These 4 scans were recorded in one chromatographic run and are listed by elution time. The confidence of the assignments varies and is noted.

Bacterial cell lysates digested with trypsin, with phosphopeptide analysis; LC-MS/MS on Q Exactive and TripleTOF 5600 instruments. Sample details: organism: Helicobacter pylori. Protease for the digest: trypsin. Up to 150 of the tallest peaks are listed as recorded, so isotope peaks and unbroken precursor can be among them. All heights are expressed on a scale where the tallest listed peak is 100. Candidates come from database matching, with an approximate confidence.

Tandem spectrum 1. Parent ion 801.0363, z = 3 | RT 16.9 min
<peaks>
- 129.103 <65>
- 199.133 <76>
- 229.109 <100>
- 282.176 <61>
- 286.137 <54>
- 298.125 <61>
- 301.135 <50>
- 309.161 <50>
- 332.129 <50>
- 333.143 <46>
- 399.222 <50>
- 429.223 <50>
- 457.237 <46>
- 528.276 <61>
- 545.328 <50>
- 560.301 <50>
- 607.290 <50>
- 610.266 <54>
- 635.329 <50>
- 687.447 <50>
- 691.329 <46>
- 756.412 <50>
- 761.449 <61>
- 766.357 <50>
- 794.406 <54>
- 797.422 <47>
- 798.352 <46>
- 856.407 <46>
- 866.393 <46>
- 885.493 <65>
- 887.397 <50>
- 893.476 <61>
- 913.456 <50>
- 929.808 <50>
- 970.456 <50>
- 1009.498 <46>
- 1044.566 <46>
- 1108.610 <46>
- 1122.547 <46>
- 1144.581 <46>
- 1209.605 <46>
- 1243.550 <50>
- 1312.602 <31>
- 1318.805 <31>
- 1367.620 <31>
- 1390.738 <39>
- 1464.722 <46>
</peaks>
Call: not identified

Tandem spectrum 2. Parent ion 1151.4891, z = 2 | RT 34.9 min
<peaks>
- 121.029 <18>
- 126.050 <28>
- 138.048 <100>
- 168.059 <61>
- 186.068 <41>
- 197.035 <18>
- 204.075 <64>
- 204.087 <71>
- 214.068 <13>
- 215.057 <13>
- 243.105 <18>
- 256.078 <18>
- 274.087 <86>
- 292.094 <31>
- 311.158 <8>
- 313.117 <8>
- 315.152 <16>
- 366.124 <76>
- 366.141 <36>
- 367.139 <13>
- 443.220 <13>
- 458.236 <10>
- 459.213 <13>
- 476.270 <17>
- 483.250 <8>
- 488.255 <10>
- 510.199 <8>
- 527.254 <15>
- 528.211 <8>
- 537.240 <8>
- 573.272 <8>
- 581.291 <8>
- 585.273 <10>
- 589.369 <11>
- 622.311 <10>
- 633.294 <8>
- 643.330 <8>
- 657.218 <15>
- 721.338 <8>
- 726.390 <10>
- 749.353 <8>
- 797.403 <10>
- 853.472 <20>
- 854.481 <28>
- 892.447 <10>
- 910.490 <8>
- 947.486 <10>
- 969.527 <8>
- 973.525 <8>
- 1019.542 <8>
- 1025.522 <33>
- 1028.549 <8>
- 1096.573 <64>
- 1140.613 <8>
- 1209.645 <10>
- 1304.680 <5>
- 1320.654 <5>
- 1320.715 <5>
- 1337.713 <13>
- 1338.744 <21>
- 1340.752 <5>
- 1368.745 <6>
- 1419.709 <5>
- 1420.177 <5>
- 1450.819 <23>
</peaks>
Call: unidentified

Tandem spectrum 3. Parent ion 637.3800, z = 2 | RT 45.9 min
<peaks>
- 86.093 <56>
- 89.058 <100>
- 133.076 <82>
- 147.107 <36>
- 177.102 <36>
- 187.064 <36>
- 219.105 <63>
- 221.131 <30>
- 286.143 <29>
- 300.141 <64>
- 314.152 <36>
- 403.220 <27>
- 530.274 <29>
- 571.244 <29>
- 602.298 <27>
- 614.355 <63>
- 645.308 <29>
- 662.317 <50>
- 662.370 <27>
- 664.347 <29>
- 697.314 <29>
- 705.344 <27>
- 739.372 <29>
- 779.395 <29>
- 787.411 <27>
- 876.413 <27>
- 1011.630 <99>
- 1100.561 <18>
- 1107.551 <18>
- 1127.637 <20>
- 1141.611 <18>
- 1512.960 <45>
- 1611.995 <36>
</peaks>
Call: unidentified

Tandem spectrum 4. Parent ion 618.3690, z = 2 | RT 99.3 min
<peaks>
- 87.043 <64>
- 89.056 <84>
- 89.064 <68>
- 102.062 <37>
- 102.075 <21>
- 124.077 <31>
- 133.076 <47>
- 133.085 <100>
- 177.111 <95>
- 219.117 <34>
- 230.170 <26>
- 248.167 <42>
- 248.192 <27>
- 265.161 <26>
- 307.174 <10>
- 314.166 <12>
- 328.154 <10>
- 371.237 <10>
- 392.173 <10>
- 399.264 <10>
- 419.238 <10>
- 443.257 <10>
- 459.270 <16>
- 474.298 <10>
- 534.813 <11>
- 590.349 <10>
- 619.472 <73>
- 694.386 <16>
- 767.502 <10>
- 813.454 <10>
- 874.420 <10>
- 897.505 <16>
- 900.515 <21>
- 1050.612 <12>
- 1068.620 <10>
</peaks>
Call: no reliable match